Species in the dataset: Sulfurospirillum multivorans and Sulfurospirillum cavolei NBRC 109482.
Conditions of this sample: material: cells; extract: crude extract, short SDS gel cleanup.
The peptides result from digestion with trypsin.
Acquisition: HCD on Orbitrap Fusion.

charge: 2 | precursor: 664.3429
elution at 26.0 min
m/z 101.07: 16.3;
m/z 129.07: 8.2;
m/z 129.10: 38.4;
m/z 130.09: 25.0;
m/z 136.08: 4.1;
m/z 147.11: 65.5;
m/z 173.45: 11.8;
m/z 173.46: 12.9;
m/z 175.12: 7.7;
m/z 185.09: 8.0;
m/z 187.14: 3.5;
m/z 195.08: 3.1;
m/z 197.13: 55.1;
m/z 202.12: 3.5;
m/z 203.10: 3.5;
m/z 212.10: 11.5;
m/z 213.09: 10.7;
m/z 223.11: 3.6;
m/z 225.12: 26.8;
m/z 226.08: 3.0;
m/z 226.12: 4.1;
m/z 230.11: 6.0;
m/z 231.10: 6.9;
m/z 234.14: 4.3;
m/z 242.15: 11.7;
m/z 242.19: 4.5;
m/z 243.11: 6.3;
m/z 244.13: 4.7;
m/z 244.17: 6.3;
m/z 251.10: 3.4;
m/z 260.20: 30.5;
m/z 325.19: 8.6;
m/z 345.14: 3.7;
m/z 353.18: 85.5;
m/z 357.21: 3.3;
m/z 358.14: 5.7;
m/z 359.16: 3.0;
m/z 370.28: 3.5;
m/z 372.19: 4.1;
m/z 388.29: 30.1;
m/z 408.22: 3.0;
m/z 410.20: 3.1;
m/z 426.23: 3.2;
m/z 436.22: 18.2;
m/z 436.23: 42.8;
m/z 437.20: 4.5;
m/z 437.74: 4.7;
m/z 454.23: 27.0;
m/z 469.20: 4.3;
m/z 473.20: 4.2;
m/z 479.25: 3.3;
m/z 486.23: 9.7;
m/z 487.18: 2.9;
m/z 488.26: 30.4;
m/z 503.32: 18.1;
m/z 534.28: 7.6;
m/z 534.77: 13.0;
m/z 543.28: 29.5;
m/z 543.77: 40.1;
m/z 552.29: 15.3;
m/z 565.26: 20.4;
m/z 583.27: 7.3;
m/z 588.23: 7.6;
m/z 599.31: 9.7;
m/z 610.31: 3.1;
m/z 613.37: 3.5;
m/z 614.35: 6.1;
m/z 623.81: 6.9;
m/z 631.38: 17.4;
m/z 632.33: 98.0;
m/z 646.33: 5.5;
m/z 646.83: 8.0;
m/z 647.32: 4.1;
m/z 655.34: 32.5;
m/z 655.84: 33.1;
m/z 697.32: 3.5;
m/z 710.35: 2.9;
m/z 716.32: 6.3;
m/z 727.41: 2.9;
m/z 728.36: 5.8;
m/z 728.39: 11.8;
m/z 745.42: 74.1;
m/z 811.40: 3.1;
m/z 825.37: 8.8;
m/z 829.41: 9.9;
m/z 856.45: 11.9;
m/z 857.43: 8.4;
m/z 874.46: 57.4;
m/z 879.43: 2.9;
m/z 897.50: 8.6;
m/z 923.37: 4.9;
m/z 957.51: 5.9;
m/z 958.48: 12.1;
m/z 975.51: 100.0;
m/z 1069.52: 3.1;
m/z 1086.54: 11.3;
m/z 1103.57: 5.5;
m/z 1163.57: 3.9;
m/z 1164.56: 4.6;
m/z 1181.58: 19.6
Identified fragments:
m/z 101.07: immonium Q
m/z 129.10: y1-H2O
m/z 130.09: y1-NH3
m/z 147.11: y1
m/z 197.13: a2
m/z 202.12: QT-CO internal
m/z 203.10: TE-CO internal
m/z 212.10: QT-H2O internal
m/z 213.09: TE-H2O internal
m/z 225.12: b2
m/z 230.11: QT internal
m/z 231.10: TE internal
m/z 242.15: IQ internal
m/z 242.19: y2-H2O
m/z 243.11: NQ internal
m/z 244.13: DK internal
m/z 260.20: y2
m/z 325.19: a3
m/z 345.14: TEN internal
m/z 353.18: b3
m/z 357.21: DKI internal
m/z 358.14: NQD internal
m/z 359.16: QTE internal
m/z 370.28: y3-H2O
m/z 372.19: QDK internal
m/z 388.29: y3
m/z 426.23: a4
m/z 436.22: b4-H2O
m/z 437.20: b4-NH3
m/z 437.74: y7++
m/z 454.23: b4
m/z 473.20: QTEN internal
m/z 479.25: y8-H2O++
m/z 486.23: NQDK internal
m/z 487.18: ENQD internal
m/z 488.26: y8++
m/z 503.32: y4
m/z 543.28: y9-H2O++
m/z 543.77: y9-NH3++
m/z 552.29: y9++
m/z 565.26: b5-H2O
m/z 583.27: b5
m/z 613.37: y5-H2O
m/z 614.35: y5-NH3
m/z 631.38: y5
m/z 655.34: parent-H2O++
m/z 655.84: parent-NH3++
m/z 697.32: b6
m/z 727.41: y6-H2O
m/z 728.39: y6-NH3
m/z 745.42: y6
m/z 825.37: b7
m/z 856.45: y7-H2O
m/z 857.43: y7-NH3
m/z 874.46: y7
m/z 923.37: b8-NH3
m/z 957.51: y8-H2O
m/z 958.48: y8-NH3
m/z 975.51: y8
m/z 1086.54: y9-NH3
m/z 1103.57: y9
m/z 1163.57: b10-H2O
m/z 1164.56: b10-NH3
m/z 1181.58: b10
Proposed sequence: (-17.03)-QIQTENQDKIK
P(correct): 90%
PTMs: cyclisation to pyroglutamate on the N-terminus
Chemical formula: C56H94N16O21
Intensity explained: 77%
Backbone bonds with an ion: 9 of 10
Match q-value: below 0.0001
Protein match: TPR repeat containing periplasmic protein (SMUL_0694, A0AA86DXE3)
Location: 70-80
Measured neutral mass: 1326.671 Da